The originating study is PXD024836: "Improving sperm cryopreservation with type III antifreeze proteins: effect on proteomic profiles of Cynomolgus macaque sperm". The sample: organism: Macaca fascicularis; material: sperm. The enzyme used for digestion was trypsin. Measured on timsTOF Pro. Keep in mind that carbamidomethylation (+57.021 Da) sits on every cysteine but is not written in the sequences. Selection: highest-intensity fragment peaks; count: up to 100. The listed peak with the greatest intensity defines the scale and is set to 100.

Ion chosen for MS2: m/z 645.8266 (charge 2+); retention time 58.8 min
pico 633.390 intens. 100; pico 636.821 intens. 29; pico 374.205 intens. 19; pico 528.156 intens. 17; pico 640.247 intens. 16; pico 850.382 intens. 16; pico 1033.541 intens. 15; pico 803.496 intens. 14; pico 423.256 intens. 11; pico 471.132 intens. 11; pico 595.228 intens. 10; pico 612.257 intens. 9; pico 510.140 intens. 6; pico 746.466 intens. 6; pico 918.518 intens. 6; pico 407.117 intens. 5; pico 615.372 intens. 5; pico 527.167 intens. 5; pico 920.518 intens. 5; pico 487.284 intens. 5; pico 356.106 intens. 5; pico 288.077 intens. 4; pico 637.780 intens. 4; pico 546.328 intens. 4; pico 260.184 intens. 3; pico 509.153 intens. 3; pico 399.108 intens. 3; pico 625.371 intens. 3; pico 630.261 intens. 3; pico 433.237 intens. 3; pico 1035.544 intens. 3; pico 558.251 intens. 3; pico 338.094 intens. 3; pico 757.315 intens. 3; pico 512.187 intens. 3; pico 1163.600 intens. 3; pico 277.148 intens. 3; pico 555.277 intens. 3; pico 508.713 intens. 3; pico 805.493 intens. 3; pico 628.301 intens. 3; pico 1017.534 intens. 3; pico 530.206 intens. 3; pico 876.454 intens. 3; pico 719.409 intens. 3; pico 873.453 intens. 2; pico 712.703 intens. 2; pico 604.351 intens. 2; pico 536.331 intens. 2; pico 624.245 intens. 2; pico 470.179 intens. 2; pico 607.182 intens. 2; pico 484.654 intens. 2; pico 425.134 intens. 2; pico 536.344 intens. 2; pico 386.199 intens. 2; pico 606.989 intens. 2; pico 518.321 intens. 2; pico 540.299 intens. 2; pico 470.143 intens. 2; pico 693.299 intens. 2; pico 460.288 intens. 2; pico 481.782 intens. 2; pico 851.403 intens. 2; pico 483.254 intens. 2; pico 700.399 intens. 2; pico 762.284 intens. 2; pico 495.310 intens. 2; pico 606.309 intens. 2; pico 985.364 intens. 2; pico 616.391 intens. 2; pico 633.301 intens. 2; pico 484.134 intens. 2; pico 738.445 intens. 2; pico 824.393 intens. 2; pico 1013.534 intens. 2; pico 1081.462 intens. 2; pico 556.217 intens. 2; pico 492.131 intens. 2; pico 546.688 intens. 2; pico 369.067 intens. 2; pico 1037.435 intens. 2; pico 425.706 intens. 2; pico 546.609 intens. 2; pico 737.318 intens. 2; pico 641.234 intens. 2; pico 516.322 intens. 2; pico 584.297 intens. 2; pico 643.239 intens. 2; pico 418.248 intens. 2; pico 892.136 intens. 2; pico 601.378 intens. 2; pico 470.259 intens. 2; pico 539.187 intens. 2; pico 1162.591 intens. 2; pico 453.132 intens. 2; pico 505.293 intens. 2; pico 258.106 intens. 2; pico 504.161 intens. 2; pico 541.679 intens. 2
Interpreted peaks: 633.390 -> y(5) | 636.821 -> p-H2O²⁺ | 374.205 -> int PLY | 528.156 -> b(5)-NH3 | 640.247 -> b(6)-H2O | 850.382 -> b(8)-H2O | 1033.541 -> y(9) | 803.496 -> y(7) | 423.256 -> y(3) | 471.132 -> b(4)-NH3 | 746.466 -> y(6) | 918.518 -> y(8) | 527.167 -> b(5)-H2O | 487.284 -> int IPLY | 356.106 -> b(3)-NH3 | 536.344 -> y(4) | 470.143 -> b(4)-H2O | 641.234 -> b(6)-NH3 | 1162.591 -> y(10) | 258.106 -> b(2)
Assignment: QEDDGIPLYLK (confidence 0.99)
Modified residues: none
Theoretical neutral mass: 1289.6503 Da
Mass error: -9.0 ppm
Explained intensity: 57%
Backbone bonds with an ion: 8 of 10
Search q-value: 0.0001
Peptide ends: one end was not made by the enzyme
Order not fixed by the main ion series: Y9-K11